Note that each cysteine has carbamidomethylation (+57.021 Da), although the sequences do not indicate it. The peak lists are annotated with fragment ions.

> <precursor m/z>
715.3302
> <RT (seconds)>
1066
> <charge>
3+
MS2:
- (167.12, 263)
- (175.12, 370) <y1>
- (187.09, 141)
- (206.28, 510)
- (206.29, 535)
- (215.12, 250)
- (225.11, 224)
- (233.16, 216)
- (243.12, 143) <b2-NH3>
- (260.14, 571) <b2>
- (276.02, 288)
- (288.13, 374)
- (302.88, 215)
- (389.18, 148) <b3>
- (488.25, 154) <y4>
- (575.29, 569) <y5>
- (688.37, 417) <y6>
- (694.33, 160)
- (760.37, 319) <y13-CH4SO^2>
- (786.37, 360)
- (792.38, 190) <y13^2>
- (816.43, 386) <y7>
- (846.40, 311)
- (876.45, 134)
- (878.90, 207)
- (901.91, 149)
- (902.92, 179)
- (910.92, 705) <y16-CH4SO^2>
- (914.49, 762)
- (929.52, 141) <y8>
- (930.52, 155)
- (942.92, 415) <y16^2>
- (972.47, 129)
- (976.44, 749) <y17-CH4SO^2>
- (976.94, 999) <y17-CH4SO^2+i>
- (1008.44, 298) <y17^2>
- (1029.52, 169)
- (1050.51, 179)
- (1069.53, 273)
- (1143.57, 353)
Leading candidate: KMEGDLNEM(+15.99)EIQLSQANR plus a sodium ion in place of a proton (+21.982 Da), site not determined (fairly confident, 85%)
Measured neutral mass: 2142.969 Da

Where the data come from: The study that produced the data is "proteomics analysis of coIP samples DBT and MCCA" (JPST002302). Organism of origin: Mus musculus. The sample: genotype: wild type; treatment: IgG control pull-down. The enzyme used for digestion was trypsin. The instrument in this experiment was Q Exactive; ions were fragmented by HCD.